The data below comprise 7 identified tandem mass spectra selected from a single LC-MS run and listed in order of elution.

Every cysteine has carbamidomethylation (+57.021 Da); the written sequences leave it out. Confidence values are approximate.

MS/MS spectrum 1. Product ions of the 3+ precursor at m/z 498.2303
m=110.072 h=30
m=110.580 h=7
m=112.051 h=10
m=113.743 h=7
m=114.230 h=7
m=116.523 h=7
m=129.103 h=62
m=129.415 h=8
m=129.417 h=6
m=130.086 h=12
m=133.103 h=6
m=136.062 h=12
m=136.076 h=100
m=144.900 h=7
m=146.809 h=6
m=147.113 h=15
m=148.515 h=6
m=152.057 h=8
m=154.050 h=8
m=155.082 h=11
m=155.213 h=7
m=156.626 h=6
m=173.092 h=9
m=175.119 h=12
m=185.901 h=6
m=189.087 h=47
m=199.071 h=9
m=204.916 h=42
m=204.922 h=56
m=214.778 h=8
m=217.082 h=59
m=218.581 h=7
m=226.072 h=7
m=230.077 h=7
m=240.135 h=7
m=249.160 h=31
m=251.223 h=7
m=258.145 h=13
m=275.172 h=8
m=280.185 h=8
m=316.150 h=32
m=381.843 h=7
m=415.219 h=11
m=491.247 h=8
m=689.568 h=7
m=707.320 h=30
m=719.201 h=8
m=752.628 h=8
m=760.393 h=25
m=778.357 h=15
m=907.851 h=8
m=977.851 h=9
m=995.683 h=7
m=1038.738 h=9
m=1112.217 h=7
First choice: SEVVNDATSEGEQK
ID confidence: 90%
Could also be: none found
Formula: C59H97N17O28; Precursor error: +0.1 ppm; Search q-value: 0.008; Stretches of unproven order: S1-E2, N5-A7, T8-E12
Interpreted peaks:
m=110.072 h=30 [none]
m=110.580 h=7 [none]
m=112.051 h=10 [none]
m=113.743 h=7 [none]
m=114.230 h=7 [none]
m=116.523 h=7 [none]
m=129.103 h=62 [y1-H2O]
m=129.415 h=8 [none]
m=129.417 h=6 [none]
m=130.086 h=12 [y1-NH3]
m=133.103 h=6 [none]
m=136.062 h=12 [none]
m=136.076 h=100 [none]
m=144.900 h=7 [none]
m=146.809 h=6 [none]
m=147.113 h=15 [y1]
m=148.515 h=6 [none]
m=152.057 h=8 [none]
m=154.050 h=8 [none]
m=155.082 h=11 [none]
m=155.213 h=7 [none]
m=156.626 h=6 [none]
m=173.092 h=9 [none]
m=175.119 h=12 [none]
m=185.901 h=6 [none]
m=189.087 h=47 [a2]
m=199.071 h=9 [b2-H2O]
m=204.916 h=42 [none]
m=204.922 h=56 [none]
m=214.778 h=8 [none]
m=217.082 h=59 [b2]
m=218.581 h=7 [none]
m=226.072 h=7 [none]
m=230.077 h=7 [none]
m=240.135 h=7 [none]
m=249.160 h=31 [none]
m=251.223 h=7 [none]
m=258.145 h=13 [y2-NH3]
m=275.172 h=8 [y2]
m=280.185 h=8 [none]
m=316.150 h=32 [b3]
m=381.843 h=7 [none]
m=415.219 h=11 [b4]
m=491.247 h=8 [none]
m=689.568 h=7 [none]
m=707.320 h=30 [none]
m=719.201 h=8 [none]
m=752.628 h=8 [none]
m=760.393 h=25 [none]
m=778.357 h=15 [y7]
m=907.851 h=8 [none]
m=977.851 h=9 [none]
m=995.683 h=7 [none]
m=1038.738 h=9 [none]
m=1112.217 h=7 [none]

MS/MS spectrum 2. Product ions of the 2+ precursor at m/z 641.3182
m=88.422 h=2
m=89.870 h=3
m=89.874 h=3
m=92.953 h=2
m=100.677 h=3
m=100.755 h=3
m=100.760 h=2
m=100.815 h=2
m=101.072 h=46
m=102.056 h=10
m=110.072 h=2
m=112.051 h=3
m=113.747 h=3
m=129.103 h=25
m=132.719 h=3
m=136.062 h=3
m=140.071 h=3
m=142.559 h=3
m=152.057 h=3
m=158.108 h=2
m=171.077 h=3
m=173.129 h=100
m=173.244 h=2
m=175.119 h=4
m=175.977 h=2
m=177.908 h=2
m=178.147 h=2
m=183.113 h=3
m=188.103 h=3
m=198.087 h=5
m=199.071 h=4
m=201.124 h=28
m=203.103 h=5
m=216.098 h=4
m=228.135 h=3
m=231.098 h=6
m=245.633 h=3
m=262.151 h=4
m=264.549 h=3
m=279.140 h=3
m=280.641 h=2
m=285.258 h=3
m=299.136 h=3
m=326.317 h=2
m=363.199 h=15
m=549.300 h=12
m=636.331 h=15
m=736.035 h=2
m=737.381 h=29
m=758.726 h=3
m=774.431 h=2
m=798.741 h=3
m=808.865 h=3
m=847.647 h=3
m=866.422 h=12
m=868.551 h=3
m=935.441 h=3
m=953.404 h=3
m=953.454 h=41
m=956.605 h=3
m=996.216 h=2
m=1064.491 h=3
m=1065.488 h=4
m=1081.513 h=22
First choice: TVQSETSSVTSR
ID confidence: 99%
Could also be: none found
Formula: C50H88N16O23; Precursor error: +0.8 ppm; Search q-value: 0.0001; Stretches of unproven order: T1-V2, S8-V9
Interpreted peaks:
m=88.422 h=2 [none]
m=89.870 h=3 [none]
m=89.874 h=3 [none]
m=92.953 h=2 [none]
m=100.677 h=3 [none]
m=100.755 h=3 [none]
m=100.760 h=2 [none]
m=100.815 h=2 [none]
m=101.072 h=46 [Imm-Q]
m=102.056 h=10 [Imm-E]
m=110.072 h=2 [none]
m=112.051 h=3 [none]
m=113.747 h=3 [none]
m=129.103 h=25 [none]
m=132.719 h=3 [none]
m=136.062 h=3 [none]
m=140.071 h=3 [none]
m=142.559 h=3 [none]
m=152.057 h=3 [none]
m=158.108 h=2 [none]
m=171.077 h=3 [none]
m=173.129 h=100 [a2]
m=173.244 h=2 [none]
m=175.119 h=4 [y1]
m=175.977 h=2 [none]
m=177.908 h=2 [none]
m=178.147 h=2 [none]
m=183.113 h=3 [b2-H2O]
m=188.103 h=3 [internal QS-CO]
m=198.087 h=5 [internal QS-H2O]
m=199.071 h=4 [none]
m=201.124 h=28 [b2]
m=203.103 h=5 [internal ET-CO]
m=216.098 h=4 [internal QS]
m=228.135 h=3 [internal VQ]
m=231.098 h=6 [internal ET]
m=245.633 h=3 [none]
m=262.151 h=4 [y2]
m=264.549 h=3 [none]
m=279.140 h=3 [none]
m=280.641 h=2 [none]
m=285.258 h=3 [none]
m=299.136 h=3 [none]
m=326.317 h=2 [none]
m=363.199 h=15 [y3]
m=549.300 h=12 [y5]
m=636.331 h=15 [y6]
m=736.035 h=2 [none]
m=737.381 h=29 [y7]
m=758.726 h=3 [none]
m=774.431 h=2 [none]
m=798.741 h=3 [none]
m=808.865 h=3 [none]
m=847.647 h=3 [none]
m=866.422 h=12 [y8]
m=868.551 h=3 [none]
m=935.441 h=3 [y9-H2O]
m=953.404 h=3 [none]
m=953.454 h=41 [y9]
m=956.605 h=3 [none]
m=996.216 h=2 [none]
m=1064.491 h=3 [y10-NH3]
m=1065.488 h=4 [y10-NH3 13C]
m=1081.513 h=22 [y10]

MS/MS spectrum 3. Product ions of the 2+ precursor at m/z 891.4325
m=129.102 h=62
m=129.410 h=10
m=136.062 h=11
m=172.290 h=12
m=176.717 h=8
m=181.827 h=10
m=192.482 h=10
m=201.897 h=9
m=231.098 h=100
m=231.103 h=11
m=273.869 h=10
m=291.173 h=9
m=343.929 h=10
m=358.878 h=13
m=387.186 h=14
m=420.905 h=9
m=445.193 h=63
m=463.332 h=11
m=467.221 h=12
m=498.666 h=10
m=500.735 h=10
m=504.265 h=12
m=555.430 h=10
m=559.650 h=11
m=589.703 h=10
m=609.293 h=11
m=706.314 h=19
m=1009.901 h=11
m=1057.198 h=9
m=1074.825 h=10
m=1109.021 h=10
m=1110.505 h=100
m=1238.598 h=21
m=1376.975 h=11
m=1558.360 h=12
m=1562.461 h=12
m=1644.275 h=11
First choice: TEVDVKPEENHVEEK
ID confidence: 90%
Could also be: none found
Formula: C75H120N20O30; Precursor error: +1.4 ppm; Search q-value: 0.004; Stretches of unproven order: T1-E2, V3-D4, P7-H11, V12-K15
Interpreted peaks:
m=129.102 h=62 [y1-H2O]
m=129.410 h=10 [none]
m=136.062 h=11 [none]
m=172.290 h=12 [none]
m=176.717 h=8 [none]
m=181.827 h=10 [none]
m=192.482 h=10 [none]
m=201.897 h=9 [none]
m=231.098 h=100 [b2]
m=231.103 h=11 [none]
m=273.869 h=10 [none]
m=291.173 h=9 [none]
m=343.929 h=10 [none]
m=358.878 h=13 [none]
m=387.186 h=14 [y3-H2O]
m=420.905 h=9 [none]
m=445.193 h=63 [b4]
m=463.332 h=11 [none]
m=467.221 h=12 [none]
m=498.666 h=10 [none]
m=500.735 h=10 [none]
m=504.265 h=12 [y4]
m=555.430 h=10 [none]
m=559.650 h=11 [none]
m=589.703 h=10 [none]
m=609.293 h=11 [none]
m=706.314 h=19 [internal PEENHV]
m=1009.901 h=11 [none]
m=1057.198 h=9 [none]
m=1074.825 h=10 [none]
m=1109.021 h=10 [none]
m=1110.505 h=100 [y9]
m=1238.598 h=21 [y10]
m=1376.975 h=11 [none]
m=1558.360 h=12 [none]
m=1562.461 h=12 [none]
m=1644.275 h=11 [none]

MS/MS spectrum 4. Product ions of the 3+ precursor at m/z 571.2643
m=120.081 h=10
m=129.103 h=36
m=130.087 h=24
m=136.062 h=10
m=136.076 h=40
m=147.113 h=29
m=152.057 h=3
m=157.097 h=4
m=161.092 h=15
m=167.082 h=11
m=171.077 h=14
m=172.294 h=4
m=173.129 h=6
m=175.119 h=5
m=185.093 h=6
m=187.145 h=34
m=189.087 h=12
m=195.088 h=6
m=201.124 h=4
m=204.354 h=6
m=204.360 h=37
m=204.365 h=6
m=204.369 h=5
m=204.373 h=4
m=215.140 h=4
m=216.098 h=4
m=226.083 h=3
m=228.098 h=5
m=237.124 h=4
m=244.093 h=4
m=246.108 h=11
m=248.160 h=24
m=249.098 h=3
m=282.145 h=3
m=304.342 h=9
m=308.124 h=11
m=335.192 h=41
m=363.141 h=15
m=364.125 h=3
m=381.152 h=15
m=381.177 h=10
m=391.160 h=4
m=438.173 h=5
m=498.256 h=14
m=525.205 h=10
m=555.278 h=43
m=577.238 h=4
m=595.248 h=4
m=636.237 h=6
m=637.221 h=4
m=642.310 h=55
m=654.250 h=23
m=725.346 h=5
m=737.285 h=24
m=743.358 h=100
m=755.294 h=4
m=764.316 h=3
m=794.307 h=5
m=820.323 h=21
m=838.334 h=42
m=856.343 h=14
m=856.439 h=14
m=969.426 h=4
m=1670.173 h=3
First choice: NEHGSETTITSGYSTK
ID confidence: 99%
Could also be: none found
Formula: C70H110N20O30; Precursor error: +0.8 ppm; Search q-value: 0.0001; Stretches of unproven order: N1-E2
Interpreted peaks:
m=120.081 h=10 [none]
m=129.103 h=36 [y1-H2O]
m=130.087 h=24 [y1-NH3]
m=136.062 h=10 [none]
m=136.076 h=40 [Imm-Y]
m=147.113 h=29 [y1]
m=152.057 h=3 [none]
m=157.097 h=4 [none]
m=161.092 h=15 [internal TS-CO]
m=167.082 h=11 [none]
m=171.077 h=14 [internal TS-H2O]
m=172.294 h=4 [none]
m=173.129 h=6 [none]
m=175.119 h=5 [none]
m=185.093 h=6 [none]
m=187.145 h=34 [internal TI-CO]
m=189.087 h=12 [internal TS]
m=195.088 h=6 [internal HG]
m=201.124 h=4 [none]
m=204.354 h=6 [none]
m=204.360 h=37 [none]
m=204.365 h=6 [none]
m=204.369 h=5 [none]
m=204.373 h=4 [none]
m=215.140 h=4 [internal TI]
m=216.098 h=4 [a2]
m=226.083 h=3 [b2-H2O]
m=228.098 h=5 [internal TSG-H2O]
m=237.124 h=4 [none]
m=244.093 h=4 [b2]
m=246.108 h=11 [internal TSG]
m=248.160 h=24 [y2]
m=249.098 h=3 [none]
m=282.145 h=3 [none]
m=304.342 h=9 [none]
m=308.124 h=11 [internal SGY]
m=335.192 h=41 [y3]
m=363.141 h=15 [b3-H2O]
m=364.125 h=3 [b3-NH3]
m=381.152 h=15 [b3]
m=381.177 h=10 [none]
m=391.160 h=4 [none]
m=438.173 h=5 [b4]
m=498.256 h=14 [y4]
m=525.205 h=10 [b5]
m=555.278 h=43 [y5]
m=577.238 h=4 [none]
m=595.248 h=4 [none]
m=636.237 h=6 [b6-H2O]
m=637.221 h=4 [b6-NH3]
m=642.310 h=55 [y6]
m=654.250 h=23 [b6]
m=725.346 h=5 [y7-H2O]
m=737.285 h=24 [b7-H2O]
m=743.358 h=100 [y7]
m=755.294 h=4 [b7]
m=764.316 h=3 [none]
m=794.307 h=5 [none]
m=820.323 h=21 [none]
m=838.334 h=42 [b8-H2O]
m=856.343 h=14 [b8]
m=856.439 h=14 [y8]
m=969.426 h=4 [b9]
m=1670.173 h=3 [none]

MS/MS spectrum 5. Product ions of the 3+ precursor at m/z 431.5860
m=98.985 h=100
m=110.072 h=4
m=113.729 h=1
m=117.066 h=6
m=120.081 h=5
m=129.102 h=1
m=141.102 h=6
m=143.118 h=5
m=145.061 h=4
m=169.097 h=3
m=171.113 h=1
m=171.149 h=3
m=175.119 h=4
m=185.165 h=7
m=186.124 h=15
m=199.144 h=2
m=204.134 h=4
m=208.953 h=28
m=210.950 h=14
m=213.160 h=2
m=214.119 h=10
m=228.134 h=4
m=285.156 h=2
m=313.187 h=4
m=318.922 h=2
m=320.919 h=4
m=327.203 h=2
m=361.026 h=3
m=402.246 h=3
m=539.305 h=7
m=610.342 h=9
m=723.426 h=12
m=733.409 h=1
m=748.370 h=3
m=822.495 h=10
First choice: SGINVVLAHNLR
ID confidence: 99%
Could also be: none found
Formula: C56H97N19O16; Precursor error: +0.1 ppm; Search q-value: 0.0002; Stretches of unproven order: S1-G2, I3-V5, N10-L11
Interpreted peaks:
m=98.985 h=100 [none]
m=110.072 h=4 [Imm-H]
m=113.729 h=1 [none]
m=117.066 h=6 [a2]
m=120.081 h=5 [none]
m=129.102 h=1 [none]
m=141.102 h=6 [none]
m=143.118 h=5 [none]
m=145.061 h=4 [b2]
m=169.097 h=3 [none]
m=171.113 h=1 [none]
m=171.149 h=3 [none]
m=175.119 h=4 [y1]
m=185.165 h=7 [none]
m=186.124 h=15 [none]
m=199.144 h=2 [none]
m=204.134 h=4 [none]
m=208.953 h=28 [none]
m=210.950 h=14 [none]
m=213.160 h=2 [none]
m=214.119 h=10 [none]
m=228.134 h=4 [none]
m=285.156 h=2 [internal GIN]
m=313.187 h=4 [internal NVV]
m=318.922 h=2 [none]
m=320.919 h=4 [none]
m=327.203 h=2 [internal INV]
m=361.026 h=3 [none]
m=402.246 h=3 [y3]
m=539.305 h=7 [y4]
m=610.342 h=9 [y5]
m=723.426 h=12 [y6]
m=733.409 h=1 [none]
m=748.370 h=3 [none]
m=822.495 h=10 [y7]

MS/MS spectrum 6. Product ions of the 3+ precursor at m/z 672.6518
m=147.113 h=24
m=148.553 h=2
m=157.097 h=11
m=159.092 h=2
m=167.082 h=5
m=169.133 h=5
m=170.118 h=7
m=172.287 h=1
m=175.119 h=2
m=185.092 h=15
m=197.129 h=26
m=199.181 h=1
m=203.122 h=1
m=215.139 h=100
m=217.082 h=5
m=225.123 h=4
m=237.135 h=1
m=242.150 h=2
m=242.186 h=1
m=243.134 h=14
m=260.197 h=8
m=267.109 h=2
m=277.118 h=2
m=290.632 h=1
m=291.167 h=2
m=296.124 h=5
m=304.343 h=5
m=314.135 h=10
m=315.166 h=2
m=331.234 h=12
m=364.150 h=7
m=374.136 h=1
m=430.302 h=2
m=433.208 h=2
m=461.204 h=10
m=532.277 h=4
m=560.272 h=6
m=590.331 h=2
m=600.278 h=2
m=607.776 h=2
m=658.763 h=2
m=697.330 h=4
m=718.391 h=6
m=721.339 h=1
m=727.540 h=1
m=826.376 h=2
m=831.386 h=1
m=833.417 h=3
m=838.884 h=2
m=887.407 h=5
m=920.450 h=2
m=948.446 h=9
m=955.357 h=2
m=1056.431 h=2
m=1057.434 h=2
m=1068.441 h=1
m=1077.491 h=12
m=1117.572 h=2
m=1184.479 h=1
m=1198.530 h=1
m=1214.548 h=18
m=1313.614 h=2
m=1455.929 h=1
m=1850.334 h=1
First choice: EIPSEFVHEDDQCVAIK
ID confidence: 99%
Could also be: none found
Formula: C87H134N22O31S; Precursor error: +1.5 ppm; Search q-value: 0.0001; Stretches of unproven order: E1-I2, S4-F6
Interpreted peaks:
m=147.113 h=24 [y1]
m=148.553 h=2 [none]
m=157.097 h=11 [internal PS-CO]
m=159.092 h=2 [none]
m=167.082 h=5 [internal PS-H2O]
m=169.133 h=5 [none]
m=170.118 h=7 [none]
m=172.287 h=1 [none]
m=175.119 h=2 [none]
m=185.092 h=15 [internal PS]
m=197.129 h=26 [none]
m=199.181 h=1 [none]
m=203.122 h=1 [none]
m=215.139 h=100 [a2]
m=217.082 h=5 [internal SE]
m=225.123 h=4 [b2-H2O]
m=237.135 h=1 [internal VH]
m=242.150 h=2 [none]
m=242.186 h=1 [y2-H2O]
m=243.134 h=14 [b2]
m=260.197 h=8 [y2]
m=267.109 h=2 [internal HE]
m=277.118 h=2 [internal EF]
m=290.632 h=1 [none]
m=291.167 h=2 [none]
m=296.124 h=5 [internal PSE-H2O]
m=304.343 h=5 [none]
m=314.135 h=10 [internal PSE]
m=315.166 h=2 [none]
m=331.234 h=12 [y3]
m=364.150 h=7 [internal SEF]
m=374.136 h=1 [none]
m=430.302 h=2 [y4]
m=433.208 h=2 [none]
m=461.204 h=10 [internal PSEF]
m=532.277 h=4 [none]
m=560.272 h=6 [internal PSEFV]
m=590.331 h=2 [y5]
m=600.278 h=2 [none]
m=607.776 h=2 [y10^2]
m=658.763 h=2 [none]
m=697.330 h=4 [internal PSEFVH]
m=718.391 h=6 [y6]
m=721.339 h=1 [none]
m=727.540 h=1 [none]
m=826.376 h=2 [none]
m=831.386 h=1 [none]
m=833.417 h=3 [y7]
m=838.884 h=2 [y14^2]
m=887.407 h=5 [y15^2]
m=920.450 h=2 [none]
m=948.446 h=9 [y8]
m=955.357 h=2 [none]
m=1056.431 h=2 [none]
m=1057.434 h=2 [none]
m=1068.441 h=1 [none]
m=1077.491 h=12 [y9]
m=1117.572 h=2 [none]
m=1184.479 h=1 [none]
m=1198.530 h=1 [none]
m=1214.548 h=18 [y10]
m=1313.614 h=2 [y11]
m=1455.929 h=1 [none]
m=1850.334 h=1 [none]

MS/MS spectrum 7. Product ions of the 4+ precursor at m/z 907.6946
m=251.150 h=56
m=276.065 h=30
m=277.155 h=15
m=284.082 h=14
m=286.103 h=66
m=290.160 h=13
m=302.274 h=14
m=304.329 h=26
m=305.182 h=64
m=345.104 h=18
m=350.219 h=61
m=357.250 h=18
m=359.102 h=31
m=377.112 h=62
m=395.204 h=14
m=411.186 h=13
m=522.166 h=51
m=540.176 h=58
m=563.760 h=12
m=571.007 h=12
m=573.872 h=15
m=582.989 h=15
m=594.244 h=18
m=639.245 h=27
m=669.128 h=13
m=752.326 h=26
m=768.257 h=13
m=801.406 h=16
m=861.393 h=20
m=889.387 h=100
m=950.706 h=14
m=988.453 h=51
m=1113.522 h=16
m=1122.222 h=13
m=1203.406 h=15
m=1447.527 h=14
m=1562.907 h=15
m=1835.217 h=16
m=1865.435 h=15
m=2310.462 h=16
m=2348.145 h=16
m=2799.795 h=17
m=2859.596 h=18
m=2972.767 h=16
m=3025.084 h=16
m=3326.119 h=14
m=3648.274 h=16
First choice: DCTYVLHVASPFPAENPRDEMEVIRPAVEGTK
ID confidence: 90%
Could also be: none found
Formula: C158H247N43O51S2; Precursor error: -0.1 ppm; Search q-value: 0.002; Stretches of unproven order: D1-C2, A9-E29, G30-K32
Interpreted peaks:
m=251.150 h=56 [internal LH]
m=276.065 h=30 [b2]
m=277.155 h=15 [none]
m=284.082 h=14 [none]
m=286.103 h=66 [none]
m=290.160 h=13 [none]
m=302.274 h=14 [none]
m=304.329 h=26 [none]
m=305.182 h=64 [y3]
m=345.104 h=18 [none]
m=350.219 h=61 [internal VLH]
m=357.250 h=18 [none]
m=359.102 h=31 [b3-H2O]
m=377.112 h=62 [b3]
m=395.204 h=14 [internal HVAS]
m=411.186 h=13 [none]
m=522.166 h=51 [b4-H2O]
m=540.176 h=58 [b4]
m=563.760 h=12 [none]
m=571.007 h=12 [none]
m=573.872 h=15 [none]
m=582.989 h=15 [none]
m=594.244 h=18 [none]
m=639.245 h=27 [b5]
m=669.128 h=13 [none]
m=752.326 h=26 [b6]
m=768.257 h=13 [none]
m=801.406 h=16 [none]
m=861.393 h=20 [a7]
m=889.387 h=100 [b7]
m=950.706 h=14 [none]
m=988.453 h=51 [b8]
m=1113.522 h=16 [none]
m=1122.222 h=13 [none]
m=1203.406 h=15 [none]
m=1447.527 h=14 [none]
m=1562.907 h=15 [none]
m=1835.217 h=16 [none]
m=1865.435 h=15 [none]
m=2310.462 h=16 [none]
m=2348.145 h=16 [none]
m=2799.795 h=17 [none]
m=2859.596 h=18 [none]
m=2972.767 h=16 [none]
m=3025.084 h=16 [none]
m=3326.119 h=14 [none]
m=3648.274 h=16 [none]

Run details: Proteins were proteolysed with trypsin. Source instrument: Q Exactive.